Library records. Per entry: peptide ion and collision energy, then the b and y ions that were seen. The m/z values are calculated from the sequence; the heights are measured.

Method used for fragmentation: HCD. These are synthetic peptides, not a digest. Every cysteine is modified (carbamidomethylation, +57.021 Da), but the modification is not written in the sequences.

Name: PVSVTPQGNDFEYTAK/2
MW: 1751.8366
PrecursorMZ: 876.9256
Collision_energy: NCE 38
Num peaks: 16
147.113 18 y1
197.128 84 b2
218.150 17 y2
284.160 100 b3
319.198 21 y3
383.229 16 b4
482.261 26 y4
484.277 5 b5
611.304 12 y5
635.291 7 y11^2
758.372 21 y6
873.399 7 y7
1044.463 20 y9
1172.522 5 y10
1269.575 39 y11
1370.622 7 y12

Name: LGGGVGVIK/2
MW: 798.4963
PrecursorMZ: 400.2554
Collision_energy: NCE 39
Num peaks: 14
147.113 69 y1
171.113 40 b2
228.134 6 b3
260.197 100 y2
285.156 5 b4
359.265 15 y3
384.224 6 b5
416.287 58 y4
441.246 8 b6
515.355 8 y5
540.314 6 b7
572.377 11 y6
629.398 18 y7
686.420 61 y8

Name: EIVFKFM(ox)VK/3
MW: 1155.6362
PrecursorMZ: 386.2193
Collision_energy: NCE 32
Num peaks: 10
147.113 65 y1
243.134 9 b2
246.181 38 y2
334.694 30 y5^2
393.217 23 y3
408.228 45 y6^2
457.762 6 y7^2
540.285 100 y4
668.380 64 y5
815.448 21 y6

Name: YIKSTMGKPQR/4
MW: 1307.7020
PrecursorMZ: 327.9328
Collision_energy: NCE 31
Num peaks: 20
175.119 16 y1
200.619 11 y3^2
264.666 2 y4^2
277.155 2 b2
293.177 9 y5^2
303.178 7 y2
344.859 3 y9^3
358.697 15 y6^2
382.553 1 y10^3
400.230 100 y3
409.221 9 y7^2
452.737 21 y8^2
492.282 1 b4
516.785 16 y9^2
528.325 5 y4
585.347 35 y5
593.329 1 b5
716.387 14 y6
817.435 5 y7
904.467 6 y8

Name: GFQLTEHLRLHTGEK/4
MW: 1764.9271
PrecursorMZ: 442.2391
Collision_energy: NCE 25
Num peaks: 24
147.113 12 y1
205.097 29 b2
217.616 1 y4^2
333.156 9 b3
342.687 1 y6^2
364.209 3 y9^3
407.223 4 y10^3
420.738 4 y7^2
434.225 7 y4
440.905 40 y11^3
446.240 1 b4
477.280 7 y8^2
478.593 100 b12^3
478.600 100 y12^3
497.600 2 b13^3
521.286 60 y13^3
541.791 1 b9^2
545.809 15 y9^2
547.287 3 b5
570.309 4 y14^3
610.331 14 y10^2
660.855 47 y11^2
717.386 8 b12^2
717.397 8 y12^2